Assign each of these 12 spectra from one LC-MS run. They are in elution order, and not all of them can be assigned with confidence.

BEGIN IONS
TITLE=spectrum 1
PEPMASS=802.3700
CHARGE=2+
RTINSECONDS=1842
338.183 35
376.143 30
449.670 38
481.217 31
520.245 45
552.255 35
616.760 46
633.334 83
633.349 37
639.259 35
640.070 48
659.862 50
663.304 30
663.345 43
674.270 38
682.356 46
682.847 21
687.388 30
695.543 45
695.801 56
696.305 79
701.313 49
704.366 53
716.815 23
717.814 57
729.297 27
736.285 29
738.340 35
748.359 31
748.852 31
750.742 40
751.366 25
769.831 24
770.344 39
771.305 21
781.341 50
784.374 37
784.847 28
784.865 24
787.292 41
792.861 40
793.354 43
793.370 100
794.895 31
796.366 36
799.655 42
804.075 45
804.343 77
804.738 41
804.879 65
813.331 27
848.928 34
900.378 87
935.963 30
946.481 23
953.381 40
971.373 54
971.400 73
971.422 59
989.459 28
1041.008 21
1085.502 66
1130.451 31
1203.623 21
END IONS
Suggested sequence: TLGTM[+15.9949]IASDTSGDYR (confidence 90%)
Molecular formula: C65H106N18O27S
Bond coverage: 5 of 14
Identified fragments: y8+ at 900.378, b6+ at 633.334, y9+ at 971.400, b7+ at 704.366, b5+ at 520.245, prec-H2O++ at 793.354, y9-H2O+ at 953.381, y2+ at 338.183, b10-H2O+ at 989.459, y7+ at 813.331

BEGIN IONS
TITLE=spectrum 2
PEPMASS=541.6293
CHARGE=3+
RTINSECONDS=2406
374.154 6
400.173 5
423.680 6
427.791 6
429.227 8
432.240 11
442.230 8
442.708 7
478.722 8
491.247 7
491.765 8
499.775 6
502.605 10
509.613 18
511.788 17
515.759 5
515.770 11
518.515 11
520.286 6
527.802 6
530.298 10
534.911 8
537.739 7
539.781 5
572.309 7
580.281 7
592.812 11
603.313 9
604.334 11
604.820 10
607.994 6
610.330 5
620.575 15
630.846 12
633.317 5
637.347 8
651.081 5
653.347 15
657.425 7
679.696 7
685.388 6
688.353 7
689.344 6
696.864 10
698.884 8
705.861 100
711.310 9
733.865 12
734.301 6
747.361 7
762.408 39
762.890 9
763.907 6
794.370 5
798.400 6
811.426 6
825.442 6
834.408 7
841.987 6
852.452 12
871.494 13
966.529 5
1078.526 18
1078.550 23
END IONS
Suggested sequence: VIGFKPEEIQTAYK (confidence 90%)
Molecular formula: C76H119N17O22
Bond coverage: 6 of 13
Identified fragments: y12++ at 705.861, y13++ at 762.408, y9+ at 1078.550, y7+ at 852.452, y12-H2O++ at 696.864, b8-NH3++ at 442.230, y8++ at 491.247, y9++ at 539.781, y5+ at 610.330

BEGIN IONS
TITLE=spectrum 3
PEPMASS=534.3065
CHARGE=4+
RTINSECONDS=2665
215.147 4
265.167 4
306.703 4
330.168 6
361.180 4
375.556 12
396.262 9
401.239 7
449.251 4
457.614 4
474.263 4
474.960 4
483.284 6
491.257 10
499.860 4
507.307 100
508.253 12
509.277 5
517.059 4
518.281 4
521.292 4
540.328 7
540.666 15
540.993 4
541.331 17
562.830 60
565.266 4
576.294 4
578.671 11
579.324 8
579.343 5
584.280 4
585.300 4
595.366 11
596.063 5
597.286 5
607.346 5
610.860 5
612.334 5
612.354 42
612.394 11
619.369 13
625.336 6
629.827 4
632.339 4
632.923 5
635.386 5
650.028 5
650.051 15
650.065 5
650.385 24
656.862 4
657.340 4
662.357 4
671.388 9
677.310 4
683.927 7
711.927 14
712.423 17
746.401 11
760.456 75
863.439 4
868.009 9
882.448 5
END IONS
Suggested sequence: GELTDVPGKIPNSTIPALRR (confidence 90%)
Molecular formula: C93H160N28O29
Bond coverage: 9 of 19
Identified fragments: y14+++ at 507.307, y14++ at 760.456, y10++ at 562.830, y17+++ at 612.354, y18+++ isotope at 650.385, y13++ isotope at 712.423, y18+++ at 650.051, y13++ at 711.927, y11++ at 619.369, y10+++ at 375.556, y16+++ at 578.671, y5-NH3+ at 595.366, y5+ at 612.394, internal PGKI at 396.262, y15+++ at 540.328, internal LTD at 330.168, b6-H2O+ at 597.286, y11-NH3++ at 610.860, y13+++ at 474.960, y5++ at 306.703

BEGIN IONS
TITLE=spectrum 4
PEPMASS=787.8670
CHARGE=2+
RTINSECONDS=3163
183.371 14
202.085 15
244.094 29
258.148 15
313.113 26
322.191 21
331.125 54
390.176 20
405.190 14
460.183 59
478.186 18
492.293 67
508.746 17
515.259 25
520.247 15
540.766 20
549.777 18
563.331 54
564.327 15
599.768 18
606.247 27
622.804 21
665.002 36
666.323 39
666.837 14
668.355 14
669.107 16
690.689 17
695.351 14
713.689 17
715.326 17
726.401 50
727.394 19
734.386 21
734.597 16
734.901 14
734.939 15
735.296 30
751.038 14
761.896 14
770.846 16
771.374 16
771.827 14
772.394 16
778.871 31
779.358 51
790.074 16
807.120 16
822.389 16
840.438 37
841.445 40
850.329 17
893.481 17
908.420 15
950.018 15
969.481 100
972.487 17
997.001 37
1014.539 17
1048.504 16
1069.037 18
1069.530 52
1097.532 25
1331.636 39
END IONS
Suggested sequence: DQSFQENYAGIFR (confidence 99%)
Molecular formula: C70H99N19O23
Bond coverage: 9 of 12
Identified fragments: y8+ at 969.481, y4+ at 492.293, b4-H2O+ at 460.183, b3+ at 331.125, y5+ at 563.331, prec-NH3++ at 779.358, y6+ at 726.401, y7+ isotope at 841.445, y11++ at 666.323, y11+ at 1331.636, y7+ at 840.438, prec-H2O++ at 778.871, b6+ at 735.296, b2+ at 244.094, b5+ at 606.247, b3-H2O+ at 313.113, y9+ at 1097.532, y2+ at 322.191, y10++ at 622.804, y9-NH3++ at 540.766, b4+ at 478.186

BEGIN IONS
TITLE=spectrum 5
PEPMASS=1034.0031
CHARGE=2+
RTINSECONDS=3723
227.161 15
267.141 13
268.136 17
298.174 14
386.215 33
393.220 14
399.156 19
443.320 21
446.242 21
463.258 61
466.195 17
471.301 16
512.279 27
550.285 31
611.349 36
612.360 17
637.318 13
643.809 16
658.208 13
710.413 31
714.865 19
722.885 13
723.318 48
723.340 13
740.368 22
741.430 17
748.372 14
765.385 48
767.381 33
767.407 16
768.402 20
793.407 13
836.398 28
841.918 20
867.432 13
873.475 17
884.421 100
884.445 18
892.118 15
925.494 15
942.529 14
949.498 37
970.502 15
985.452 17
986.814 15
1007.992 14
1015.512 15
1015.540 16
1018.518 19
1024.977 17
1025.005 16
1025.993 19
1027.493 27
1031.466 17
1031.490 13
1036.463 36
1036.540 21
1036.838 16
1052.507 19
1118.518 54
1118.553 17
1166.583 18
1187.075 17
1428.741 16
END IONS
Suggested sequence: TTEYEVLLSFPSGEQPNR (confidence 90%)
Molecular formula: C91H139N23O32
Bond coverage: 6 of 17
Identified fragments: y8+ at 884.421, y10+ at 1118.518, b6+ at 723.318, b8+ at 949.498, y3+ at 386.215, b7+ at 836.398, b9-H2O+ at 1018.518, prec-H2O++ at 1025.005, y9+ at 1031.490

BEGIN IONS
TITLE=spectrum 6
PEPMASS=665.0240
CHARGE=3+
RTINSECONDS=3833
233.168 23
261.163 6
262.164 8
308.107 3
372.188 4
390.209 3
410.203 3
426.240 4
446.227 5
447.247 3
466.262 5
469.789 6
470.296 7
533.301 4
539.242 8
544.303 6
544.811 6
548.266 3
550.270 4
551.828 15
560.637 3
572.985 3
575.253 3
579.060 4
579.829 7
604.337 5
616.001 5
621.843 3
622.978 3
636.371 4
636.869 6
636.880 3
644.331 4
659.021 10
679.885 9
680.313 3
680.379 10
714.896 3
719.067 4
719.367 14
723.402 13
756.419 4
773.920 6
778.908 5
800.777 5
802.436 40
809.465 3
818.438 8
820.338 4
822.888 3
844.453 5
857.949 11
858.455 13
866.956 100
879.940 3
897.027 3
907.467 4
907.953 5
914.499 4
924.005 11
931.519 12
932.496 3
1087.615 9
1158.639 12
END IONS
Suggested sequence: FLEGTSSIAGVLVDATKER (confidence 99%)
Molecular formula: C87H145N23O30
Bond coverage: 14 of 18
Identified fragments: y17++ at 866.956, y16++ at 802.436, a2+ at 233.168, y6+ at 719.367, y14++ at 723.402, y17-NH3++ at 858.455, y11+ at 1158.639, y8+ at 931.519, y17-H2O++ at 857.949, prec-H2O+++ at 659.021, y10+ at 1087.615, y13++ at 679.885, y7+ at 818.438, y11++ at 579.829, y15++ at 773.920, y10++ at 544.303, b2+ at 261.163, y18+++ at 616.001, y8++ at 466.262, y5+ at 604.337, y8-NH3+ at 914.499, y4+ at 533.301, y12++ at 636.371, b3-H2O+ at 372.188, b3+ at 390.209, y14-NH3++ at 714.896, b5+ at 548.266

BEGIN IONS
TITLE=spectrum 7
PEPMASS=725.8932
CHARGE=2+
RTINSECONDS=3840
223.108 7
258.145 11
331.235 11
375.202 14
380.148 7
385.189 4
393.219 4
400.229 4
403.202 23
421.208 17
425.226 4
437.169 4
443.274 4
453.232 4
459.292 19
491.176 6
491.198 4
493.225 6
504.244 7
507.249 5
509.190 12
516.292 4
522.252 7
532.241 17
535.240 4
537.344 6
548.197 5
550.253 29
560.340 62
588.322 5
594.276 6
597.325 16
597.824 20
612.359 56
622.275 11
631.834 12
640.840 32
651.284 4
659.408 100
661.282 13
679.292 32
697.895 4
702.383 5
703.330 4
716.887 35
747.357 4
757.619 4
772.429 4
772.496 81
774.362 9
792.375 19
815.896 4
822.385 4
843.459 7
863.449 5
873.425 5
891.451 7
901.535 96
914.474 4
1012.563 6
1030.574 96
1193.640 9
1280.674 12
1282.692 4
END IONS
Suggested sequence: GLSYEEIVTQALK (confidence 99%)
Molecular formula: C65H107N15O22
Bond coverage: 9 of 12
Identified fragments: y6+ at 659.408, y9+ at 1030.574, y8+ at 901.535, y7+ at 772.496, y5+ at 560.340, prec-H2O++ at 716.887, b6+ at 679.292, y11++ at 640.840, b5+ at 550.253, b4-H2O+ at 403.202, y10++ isotope at 597.824, b7+ at 792.375, y4+ at 459.292, b5-H2O+ at 532.241, b4+ at 421.208, y10++ at 597.325, b6-H2O+ at 661.282, y11-H2O++ at 631.834, y11+ at 1280.674, internal SYEE at 509.190, b3+ at 258.145, y3+ at 331.235, y10+ at 1193.640, b7-H2O+ at 774.362, a5+ at 522.252, internal SYE at 380.148, b8+ at 891.451, internal LSYE at 493.225, y9-H2O+ at 1012.563, y10-H2O++ at 588.322, a8+ at 863.449, internal YEEI at 535.240

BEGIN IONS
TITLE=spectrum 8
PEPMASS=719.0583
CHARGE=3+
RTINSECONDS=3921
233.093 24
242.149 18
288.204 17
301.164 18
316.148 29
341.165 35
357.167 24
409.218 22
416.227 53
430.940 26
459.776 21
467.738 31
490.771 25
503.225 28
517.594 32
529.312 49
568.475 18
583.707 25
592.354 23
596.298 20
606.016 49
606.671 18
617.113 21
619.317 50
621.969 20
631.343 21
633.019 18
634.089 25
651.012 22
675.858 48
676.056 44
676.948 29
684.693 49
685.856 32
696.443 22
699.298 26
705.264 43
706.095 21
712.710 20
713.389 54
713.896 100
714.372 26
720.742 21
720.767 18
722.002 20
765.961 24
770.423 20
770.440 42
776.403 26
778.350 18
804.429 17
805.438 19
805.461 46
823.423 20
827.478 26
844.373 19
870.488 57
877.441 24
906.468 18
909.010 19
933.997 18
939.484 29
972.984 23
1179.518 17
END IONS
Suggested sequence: [-17.0265]-QVEYLINEKHIYLLPSGR (confidence 90%)
Molecular formula: C100H155N25O28
Bond coverage: 8 of 17
Identified fragments: y12++ at 713.896, prec-NH3+++ at 713.389, y4+ at 416.227, b10++ at 619.317, y5+ at 529.312, y15+++ at 606.016, b11++ at 675.858, y7+ at 805.461, y13++ at 770.440, y10++ at 592.354, y8++ at 459.776, y3-H2O+ at 301.164

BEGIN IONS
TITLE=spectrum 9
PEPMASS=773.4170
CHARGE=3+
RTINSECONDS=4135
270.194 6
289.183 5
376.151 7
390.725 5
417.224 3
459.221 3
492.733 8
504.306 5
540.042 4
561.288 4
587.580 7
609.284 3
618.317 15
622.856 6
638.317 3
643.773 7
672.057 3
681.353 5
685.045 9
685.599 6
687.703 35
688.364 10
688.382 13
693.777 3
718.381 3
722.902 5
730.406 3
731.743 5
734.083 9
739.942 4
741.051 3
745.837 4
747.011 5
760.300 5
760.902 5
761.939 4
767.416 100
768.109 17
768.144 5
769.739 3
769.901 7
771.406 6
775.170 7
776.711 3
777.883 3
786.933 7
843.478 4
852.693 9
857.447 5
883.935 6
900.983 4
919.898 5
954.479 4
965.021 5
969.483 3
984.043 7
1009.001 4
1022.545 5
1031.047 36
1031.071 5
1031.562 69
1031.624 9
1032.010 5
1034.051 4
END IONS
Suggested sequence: EKPYDLQSLQSALKDVITNR (confidence 90%)
Molecular formula: C101H168N28O34
Bond coverage: 7 of 19
Identified fragments: prec-H2O+++ at 767.416, y18++ at 1031.047, y18+++ at 687.703, internal PYD at 376.151, y14++ at 786.933, y11++ at 622.856, y18-NH3++ at 1022.545, y13++ at 722.902, b17++ at 965.021, y16++ at 900.983, y15++ at 843.478

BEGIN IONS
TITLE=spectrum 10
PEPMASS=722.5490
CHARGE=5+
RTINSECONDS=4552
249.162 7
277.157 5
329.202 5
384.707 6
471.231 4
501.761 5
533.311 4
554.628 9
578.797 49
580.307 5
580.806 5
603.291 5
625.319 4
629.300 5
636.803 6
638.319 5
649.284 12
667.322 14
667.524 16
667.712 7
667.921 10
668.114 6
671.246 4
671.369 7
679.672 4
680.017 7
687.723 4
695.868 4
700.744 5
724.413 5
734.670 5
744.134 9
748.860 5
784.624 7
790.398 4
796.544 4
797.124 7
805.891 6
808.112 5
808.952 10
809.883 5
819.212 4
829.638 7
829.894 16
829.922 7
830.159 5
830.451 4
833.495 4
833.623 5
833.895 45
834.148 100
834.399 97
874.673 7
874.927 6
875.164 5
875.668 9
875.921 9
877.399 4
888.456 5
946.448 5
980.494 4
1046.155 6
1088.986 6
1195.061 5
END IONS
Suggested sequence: IYPTYHTAFDTFDYVDKFLDPGFSSHQAVAR (confidence 60%) or something else (confidence 40%)
Identified fragments: y11++ at 578.797, y29^5 isotope at 667.524, y29^5 at 667.322, a2+ at 249.162, y7++ at 384.707, b2+ at 277.157, y9++ at 501.761, b5+ at 638.319, y17+++ at 625.319, y18+++ at 679.672

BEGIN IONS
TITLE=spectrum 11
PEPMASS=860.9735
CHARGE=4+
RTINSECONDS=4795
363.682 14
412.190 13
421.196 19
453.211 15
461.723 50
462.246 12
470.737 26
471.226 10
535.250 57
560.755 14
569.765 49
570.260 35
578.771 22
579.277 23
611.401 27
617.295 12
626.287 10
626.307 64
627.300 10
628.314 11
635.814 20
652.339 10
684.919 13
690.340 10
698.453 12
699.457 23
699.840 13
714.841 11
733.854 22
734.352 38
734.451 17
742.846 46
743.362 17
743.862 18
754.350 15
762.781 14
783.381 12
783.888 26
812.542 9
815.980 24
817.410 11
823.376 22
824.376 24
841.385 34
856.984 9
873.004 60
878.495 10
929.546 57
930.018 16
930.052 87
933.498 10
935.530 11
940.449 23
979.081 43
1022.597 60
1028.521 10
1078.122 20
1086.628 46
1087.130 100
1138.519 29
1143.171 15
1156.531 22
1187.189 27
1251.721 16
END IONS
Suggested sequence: HSDIGPFSVESLQSVINYVM[+15.9949]PTIVLPVINKK (confidence 99%)
Molecular formula: C157H254N38O46S
Bond coverage: 16 of 30
Identified fragments: y19++ isotope at 1087.130, y16++ isotope at 930.052, b12-H2O++ at 626.307, y18++ at 1022.597, y15++ at 873.004, y16++ at 929.546, b10++ at 535.250, b9-H2O++ at 461.723, b11-H2O++ at 569.765, y19++ at 1086.628, b14++ at 742.846, y17++ at 979.081, b14-H2O++ isotope at 734.352, b8+ at 841.385, b11-H2O+ at 1138.519, y11++ at 611.401, y14++ at 815.980, b9+ at 940.449, b11++ isotope at 579.277, b14-H2O++ at 733.854, b11+ at 1156.531, b8-H2O+ at 823.376, b11++ at 578.771, y19-NH3++ at 1078.122, b8++ at 421.196, y13++ at 734.451, b4+ at 453.211, y20++ at 1143.171, b7+ at 754.350, b8-H2O++ at 412.190, y12++ at 684.919, y6+ at 698.453, b15-H2O++ at 783.381, b13-H2O++ at 690.340

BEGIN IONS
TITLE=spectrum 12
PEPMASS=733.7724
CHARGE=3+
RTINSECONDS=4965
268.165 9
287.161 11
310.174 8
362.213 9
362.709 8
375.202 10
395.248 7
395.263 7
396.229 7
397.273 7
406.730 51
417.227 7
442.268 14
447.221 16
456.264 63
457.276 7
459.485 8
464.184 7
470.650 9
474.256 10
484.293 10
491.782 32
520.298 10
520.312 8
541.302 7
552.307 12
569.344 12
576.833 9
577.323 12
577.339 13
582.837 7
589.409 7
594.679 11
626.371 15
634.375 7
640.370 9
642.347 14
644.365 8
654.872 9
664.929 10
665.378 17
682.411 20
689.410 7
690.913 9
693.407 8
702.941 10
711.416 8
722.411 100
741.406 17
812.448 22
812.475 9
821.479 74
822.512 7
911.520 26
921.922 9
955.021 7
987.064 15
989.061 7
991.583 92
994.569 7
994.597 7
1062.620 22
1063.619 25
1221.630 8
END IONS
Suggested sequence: IIPAVVTTTAAVAGLVGLELYK (confidence 90%)
Molecular formula: C103H175N23O29
Bond coverage: 9 of 21
Identified fragments: y6+ at 722.411, y9+ at 991.583, y7+ at 821.479, y10+ isotope at 1063.619, y10+ at 1062.620, y5+ at 665.378, y20++ at 987.064, y4+ at 552.307, internal PAV at 268.165, y2+ at 310.174, b4+ at 395.263

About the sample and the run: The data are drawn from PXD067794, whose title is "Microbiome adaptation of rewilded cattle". The sample under study is from Bos taurus. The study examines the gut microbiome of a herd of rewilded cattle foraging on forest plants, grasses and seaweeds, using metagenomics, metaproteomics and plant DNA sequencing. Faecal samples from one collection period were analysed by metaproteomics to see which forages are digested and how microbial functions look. Conditions of this sample: material: feces; setting: rewilded free-ranging herd, forest and coastal foraging; extract: microbial cell protein, in-gel tryptic digest. Digestion enzyme: trypsin. MS used: timsTOF Pro.